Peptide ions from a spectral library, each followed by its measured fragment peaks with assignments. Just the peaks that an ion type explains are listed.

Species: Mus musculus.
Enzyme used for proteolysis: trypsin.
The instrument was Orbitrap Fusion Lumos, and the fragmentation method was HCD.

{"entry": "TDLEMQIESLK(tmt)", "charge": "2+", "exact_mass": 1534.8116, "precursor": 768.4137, "peakList": [[189.087,12,"a_2"],[199.071,6,"b_2-18"],[201.123,13,"internal SL"],[215.139,11,"internal LE-28"],[217.082,55,"b_2"],[229.118,12,"internal DL"],[230.170,73,"cleaved tag"],[243.134,37,"internal LE"],[260.106,24,"internal MQ"],[312.155,11,"b_3-18"],[330.165,35,"b_3"],[358.160,11,"internal DLE"],[371.139,10,"internal EMQ-18"],[376.275,96,"y_1"],[389.149,6,"internal EMQ"],[441.198,13,"b_4-18"],[459.208,24,"b_4"],[489.359,33,"y_2"],[576.391,78,"y_3"],[687.423,24,"y_4-18"],[705.434,100,"y_4"],[818.518,58,"y_5"],[928.565,6,"y_6-18"],[929.550,20,"y_6-17"],[946.576,25,"y_6"],[1077.617,20,"y_7"]]}
Estimated probability: 99%

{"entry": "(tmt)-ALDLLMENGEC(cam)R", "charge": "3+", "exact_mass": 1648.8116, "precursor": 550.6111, "peakList": [[175.119,8,"y_1"],[230.170,16,"cleaved tag"],[233.096,4,"internal ME-28"],[261.091,4,"internal ME"],[301.207,8,"b_1"],[318.123,9,"y_2-17"],[335.149,15,"y_2"],[414.291,9,"b_2"],[521.214,14,"y_4"],[529.318,100,"b_3"],[614.406,7,"a_4"],[618.228,7,"y_5-17"],[635.256,28,"y_5"],[642.401,81,"b_4"],[727.490,6,"a_5"],[746.288,9,"y_6-18"],[747.274,6,"y_6-17"],[755.485,38,"b_5"],[764.298,24,"y_6"],[878.309,4,"y_7-17"],[886.529,4,"b_6"],[895.338,26,"y_7"]]}
Estimated probability: 99%

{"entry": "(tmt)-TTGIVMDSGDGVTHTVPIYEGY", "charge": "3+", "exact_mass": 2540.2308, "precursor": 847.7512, "peakList": [[136.076,85,"imm. Y"],[182.081,73,"y_1"],[183.149,34,"internal PI-28"],[211.144,37,"internal PI"],[221.103,19,"internal TH-18"],[230.170,60,"cleaved tag"],[239.102,40,"y_2"],[239.114,32,"internal TH"],[265.118,41,"internal YE-28"],[293.113,39,"internal YE"],[350.134,19,"y_3-18"],[489.287,43,"b_3"],[574.375,25,"a_4"],[602.370,100,"b_4"],[701.439,93,"b_5"],[832.479,32,"b_6"],[842.413,51,"b_15-18(2+)"],[842.915,61,"b_15-18(2+) 13C"],[947.505,60,"b_7"],[1206.586,40,"b_10"],[1263.608,48,"b_11"],[1362.676,37,"b_12"],[1445.713,23,"b_13-18"],[1463.723,32,"b_13"]]}
Estimated probability: 99%

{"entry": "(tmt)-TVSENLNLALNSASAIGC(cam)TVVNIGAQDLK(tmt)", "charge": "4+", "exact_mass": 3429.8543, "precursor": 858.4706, "peakList": [[200.139,12,"internal NL-28"],[201.123,9,"internal TV"],[202.081,9,"internal NS"],[228.134,27,"internal NL"],[230.170,41,"cleaved tag"],[376.275,54,"y_1"],[430.286,19,"b_2"],[489.360,58,"y_2"],[517.318,17,"b_3"],[604.386,33,"y_3"],[646.360,37,"b_4"],[732.446,24,"y_4"],[760.403,100,"b_5"],[803.482,13,"y_5"],[845.494,10,"a_6"],[860.503,88,"y_6"],[873.487,45,"b_6"],[973.588,16,"y_7"],[987.530,100,"b_7"],[1072.617,7,"a_8"],[1087.632,21,"y_8"],[1100.614,35,"b_8"],[1154.626,8,"b_9-17"],[1171.651,36,"b_9"],[1186.698,15,"y_9"],[1284.738,16,"b_10"]]}
Estimated probability: 99%

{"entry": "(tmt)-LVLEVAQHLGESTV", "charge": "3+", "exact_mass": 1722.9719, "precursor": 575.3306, "peakList": [[110.071,15,"imm. H"],[118.086,8,"y_1"],[201.123,12,"y_2-18"],[219.134,12,"y_2"],[223.155,6,"internal HL-28"],[230.170,31,"cleaved tag"],[251.150,14,"internal HL"],[315.259,8,"a_1"],[337.161,11,"internal AQH"],[343.254,25,"b_1"],[442.322,42,"b_2"],[450.245,6,"internal AQHL"],[555.406,41,"b_3"],[560.339,32,"b_8(2+)"],[616.881,10,"b_9(2+)"],[645.392,13,"b_10(2+)"],[656.453,10,"a_4"],[684.449,100,"b_4"],[709.913,9,"b_11(2+)"],[744.423,8,"b_12-18(2+)"],[783.517,44,"b_5"],[854.554,51,"b_6"],[954.618,11,"a_7"],[982.613,76,"b_7"]]}
Estimated probability: 99%